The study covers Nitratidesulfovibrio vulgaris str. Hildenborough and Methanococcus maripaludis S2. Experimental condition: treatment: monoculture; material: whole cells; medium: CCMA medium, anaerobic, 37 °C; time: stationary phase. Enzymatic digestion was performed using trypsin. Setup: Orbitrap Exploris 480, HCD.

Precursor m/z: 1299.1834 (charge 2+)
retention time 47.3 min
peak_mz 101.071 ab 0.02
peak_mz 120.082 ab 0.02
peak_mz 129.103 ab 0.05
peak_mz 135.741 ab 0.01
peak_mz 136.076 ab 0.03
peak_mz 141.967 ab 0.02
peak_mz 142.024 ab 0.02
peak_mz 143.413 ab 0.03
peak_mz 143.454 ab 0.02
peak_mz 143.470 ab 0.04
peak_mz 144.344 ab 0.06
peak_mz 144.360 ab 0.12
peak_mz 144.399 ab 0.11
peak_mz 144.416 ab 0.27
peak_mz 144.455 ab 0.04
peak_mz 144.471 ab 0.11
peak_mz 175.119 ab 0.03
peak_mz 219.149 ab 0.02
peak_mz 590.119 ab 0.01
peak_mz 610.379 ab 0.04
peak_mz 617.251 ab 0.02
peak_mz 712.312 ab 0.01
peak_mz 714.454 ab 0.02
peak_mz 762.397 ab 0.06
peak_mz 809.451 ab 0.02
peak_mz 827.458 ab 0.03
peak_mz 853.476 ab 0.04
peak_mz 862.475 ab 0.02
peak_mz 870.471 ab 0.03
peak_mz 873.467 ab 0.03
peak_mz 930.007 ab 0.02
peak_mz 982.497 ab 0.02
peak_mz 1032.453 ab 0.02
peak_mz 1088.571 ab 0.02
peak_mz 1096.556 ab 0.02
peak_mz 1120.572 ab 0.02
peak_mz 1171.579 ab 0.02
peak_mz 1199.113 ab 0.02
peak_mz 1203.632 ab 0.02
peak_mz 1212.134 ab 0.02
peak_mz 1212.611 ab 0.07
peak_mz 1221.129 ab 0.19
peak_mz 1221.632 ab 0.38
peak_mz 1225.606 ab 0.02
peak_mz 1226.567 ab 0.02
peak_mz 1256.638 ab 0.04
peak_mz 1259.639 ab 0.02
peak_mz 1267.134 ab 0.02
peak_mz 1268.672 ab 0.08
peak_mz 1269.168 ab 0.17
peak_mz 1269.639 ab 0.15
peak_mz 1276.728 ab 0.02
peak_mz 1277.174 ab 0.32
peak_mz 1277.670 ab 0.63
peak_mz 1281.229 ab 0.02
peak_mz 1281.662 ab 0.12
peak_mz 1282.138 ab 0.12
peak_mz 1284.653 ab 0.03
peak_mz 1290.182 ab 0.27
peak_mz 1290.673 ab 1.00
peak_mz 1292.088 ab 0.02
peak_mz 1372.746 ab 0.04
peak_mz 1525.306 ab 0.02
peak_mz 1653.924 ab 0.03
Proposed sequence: VRTPRENENEVLGVIEQMLGASR, 90%
PTMs: none; Elemental formula: C108H185N35O37S; Theoretical neutral mass: 2596.3391 Da; Explained intensity: 30%; Backbone bonds with an ion: 8 of 22; Taxon: Methanococcus maripaludis; Neutral mass: 2596.352 Da; Order not shown by the fragments: V1-R2, T3-R5, E6-N7, V11-E16, Q17-S22
What each peak is:
peak_mz 101.071 ab 0.02 ann imm. Q
peak_mz 120.082 ab 0.02 ann unassigned
peak_mz 129.103 ab 0.05 ann unassigned
peak_mz 135.741 ab 0.01 ann unassigned
peak_mz 136.076 ab 0.03 ann unassigned
peak_mz 141.967 ab 0.02 ann unassigned
peak_mz 142.024 ab 0.02 ann unassigned
peak_mz 143.413 ab 0.03 ann unassigned
peak_mz 143.454 ab 0.02 ann unassigned
peak_mz 143.470 ab 0.04 ann unassigned
peak_mz 144.344 ab 0.06 ann unassigned
peak_mz 144.360 ab 0.12 ann unassigned
peak_mz 144.399 ab 0.11 ann unassigned
peak_mz 144.416 ab 0.27 ann unassigned
peak_mz 144.455 ab 0.04 ann unassigned
peak_mz 144.471 ab 0.11 ann unassigned
peak_mz 175.119 ab 0.03 ann y1
peak_mz 219.149 ab 0.02 ann unassigned
peak_mz 590.119 ab 0.01 ann unassigned
peak_mz 610.379 ab 0.04 ann b5
peak_mz 617.251 ab 0.02 ann unassigned
peak_mz 712.312 ab 0.01 ann unassigned
peak_mz 714.454 ab 0.02 ann unassigned
peak_mz 762.397 ab 0.06 ann y7
peak_mz 809.451 ab 0.02 ann unassigned
peak_mz 827.458 ab 0.03 ann unassigned
peak_mz 853.476 ab 0.04 ann b7
peak_mz 862.475 ab 0.02 ann unassigned
peak_mz 870.471 ab 0.03 ann unassigned
peak_mz 873.467 ab 0.03 ann unassigned
peak_mz 930.007 ab 0.02 ann unassigned
peak_mz 982.497 ab 0.02 ann b8
peak_mz 1032.453 ab 0.02 ann unassigned
peak_mz 1088.571 ab 0.02 ann unassigned
peak_mz 1096.556 ab 0.02 ann b9
peak_mz 1120.572 ab 0.02 ann unassigned
peak_mz 1171.579 ab 0.02 ann y21++
peak_mz 1199.113 ab 0.02 ann unassigned
peak_mz 1203.632 ab 0.02 ann unassigned
peak_mz 1212.134 ab 0.02 ann b22++
peak_mz 1212.611 ab 0.07 ann unassigned
peak_mz 1221.129 ab 0.19 ann unassigned
peak_mz 1221.632 ab 0.38 ann unassigned
peak_mz 1225.606 ab 0.02 ann b10
peak_mz 1226.567 ab 0.02 ann unassigned
peak_mz 1256.638 ab 0.04 ann unassigned
peak_mz 1259.639 ab 0.02 ann unassigned
peak_mz 1267.134 ab 0.02 ann unassigned
peak_mz 1268.672 ab 0.08 ann unassigned
peak_mz 1269.168 ab 0.17 ann unassigned
peak_mz 1269.639 ab 0.15 ann unassigned
peak_mz 1276.728 ab 0.02 ann unassigned
peak_mz 1277.174 ab 0.32 ann unassigned
peak_mz 1277.670 ab 0.63 ann unassigned
peak_mz 1281.229 ab 0.02 ann unassigned
peak_mz 1281.662 ab 0.12 ann unassigned
peak_mz 1282.138 ab 0.12 ann unassigned
peak_mz 1284.653 ab 0.03 ann unassigned
peak_mz 1290.182 ab 0.27 ann precursor-H2O++
peak_mz 1290.673 ab 1.00 ann precursor-NH3++
peak_mz 1292.088 ab 0.02 ann unassigned
peak_mz 1372.746 ab 0.04 ann y13
peak_mz 1525.306 ab 0.02 ann unassigned
peak_mz 1653.924 ab 0.03 ann unassigned